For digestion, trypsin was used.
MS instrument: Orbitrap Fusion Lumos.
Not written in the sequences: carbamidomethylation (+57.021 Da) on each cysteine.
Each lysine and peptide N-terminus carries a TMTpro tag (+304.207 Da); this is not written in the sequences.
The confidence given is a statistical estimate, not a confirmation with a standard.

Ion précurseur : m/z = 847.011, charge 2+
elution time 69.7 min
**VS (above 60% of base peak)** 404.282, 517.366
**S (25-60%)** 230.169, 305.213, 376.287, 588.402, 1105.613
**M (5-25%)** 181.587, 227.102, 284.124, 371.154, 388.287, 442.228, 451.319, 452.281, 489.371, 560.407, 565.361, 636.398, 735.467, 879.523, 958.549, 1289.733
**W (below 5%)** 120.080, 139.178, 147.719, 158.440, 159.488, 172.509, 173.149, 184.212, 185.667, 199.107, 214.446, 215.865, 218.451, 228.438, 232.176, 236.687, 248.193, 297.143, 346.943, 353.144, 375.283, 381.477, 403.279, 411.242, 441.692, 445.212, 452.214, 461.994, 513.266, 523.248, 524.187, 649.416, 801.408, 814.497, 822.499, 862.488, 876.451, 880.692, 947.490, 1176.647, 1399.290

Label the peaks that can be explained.
PE-CO internal at 199.11, PE internal at 227.10, PEG internal at 284.12, whole tag at 305.21, PEGS internal at 371.15, a1+ at 376.29, b1+ at 404.28, y1+ at 451.32, a2+ at 489.37, b2+ at 517.37, a3+ at 560.41, y2+ at 565.36, b3+ at 588.40, y3+ at 636.40, y4+ at 735.47, b5+ at 814.50, y5+ at 822.50, y6-NH3+ at 862.49, y6+ at 879.52, b7+ at 958.55, y8+ at 1105.61, y9+ at 1176.65, y10+ at 1289.73

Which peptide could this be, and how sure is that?
VLAPEGSVANK - very strong, 99%

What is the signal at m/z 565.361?
The peak at m/z 565.361 comes from y2+, that is, the last 2 residues (NK), charge 1+.

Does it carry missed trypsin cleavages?
None.

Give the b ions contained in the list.
b1, b2, b3, b5 and b7.

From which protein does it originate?
Ras GTPase-activating protein-binding protein 1 (G3bp1, P97855), residues 113 to 123.